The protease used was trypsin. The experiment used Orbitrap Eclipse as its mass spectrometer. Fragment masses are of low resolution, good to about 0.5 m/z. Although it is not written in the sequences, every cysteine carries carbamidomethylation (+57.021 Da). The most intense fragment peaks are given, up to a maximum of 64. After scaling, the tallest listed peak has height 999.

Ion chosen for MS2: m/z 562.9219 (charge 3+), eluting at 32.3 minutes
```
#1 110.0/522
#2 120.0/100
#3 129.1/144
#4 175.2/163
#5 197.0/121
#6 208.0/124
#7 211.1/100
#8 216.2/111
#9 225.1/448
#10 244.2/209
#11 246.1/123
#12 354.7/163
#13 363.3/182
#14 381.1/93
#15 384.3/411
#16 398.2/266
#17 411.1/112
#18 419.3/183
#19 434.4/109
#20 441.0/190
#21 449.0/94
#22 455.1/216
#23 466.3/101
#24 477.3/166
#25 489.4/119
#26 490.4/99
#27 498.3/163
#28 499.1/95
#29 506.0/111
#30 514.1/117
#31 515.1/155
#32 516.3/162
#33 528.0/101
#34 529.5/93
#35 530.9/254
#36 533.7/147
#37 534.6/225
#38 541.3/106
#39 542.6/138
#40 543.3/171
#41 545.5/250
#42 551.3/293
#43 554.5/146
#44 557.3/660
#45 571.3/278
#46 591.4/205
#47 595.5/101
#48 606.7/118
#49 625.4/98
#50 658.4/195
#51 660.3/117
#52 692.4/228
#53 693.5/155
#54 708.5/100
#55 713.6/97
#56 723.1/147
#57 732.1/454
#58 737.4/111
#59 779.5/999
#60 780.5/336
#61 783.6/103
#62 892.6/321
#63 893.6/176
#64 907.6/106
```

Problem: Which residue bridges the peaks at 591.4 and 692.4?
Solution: The spacing comes out at 101.0. That corresponds to threonine (T), residue mass 101.0.

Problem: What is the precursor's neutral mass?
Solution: Mass (neutral) 1685.744 Da, computed as (m/z − 1.00728) × 3.

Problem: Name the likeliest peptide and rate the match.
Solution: SHCLCHLSTGDMLR (confident)

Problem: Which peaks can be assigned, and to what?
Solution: [(175.2, "y1"), (419.3, "y3"), (591.4, "y5"), (692.4, "y6"), (779.5, "y7"), (892.6, "y8"), (595.5, "y10(2+)"), (732.1, "y12(2+)"), (225.1, "b2"), (658.4, "b5"), (398.2, "b6(2+)"), (455.1, "b7(2+)"), (516.3, "y4-H2O"), (489.4, "b8-H2O(2+)"), (498.3, "b4 or b8(2+)"), (557.3, "precursor-H2O(3+)"), (110.0, "imm(H)"), (780.5, "y7 13C"), (893.6, "y8 13C")]

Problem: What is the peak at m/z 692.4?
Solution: Ion: y6. m/z: 692.4. Corresponds to the last 6 residues (TGDMLR), charge 1+.

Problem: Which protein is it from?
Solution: Adenylate kinase, putative (TGME49_224900, A0A125YJX9), residues 59 to 72.

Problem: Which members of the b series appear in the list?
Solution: b2, b5, b6 and b7.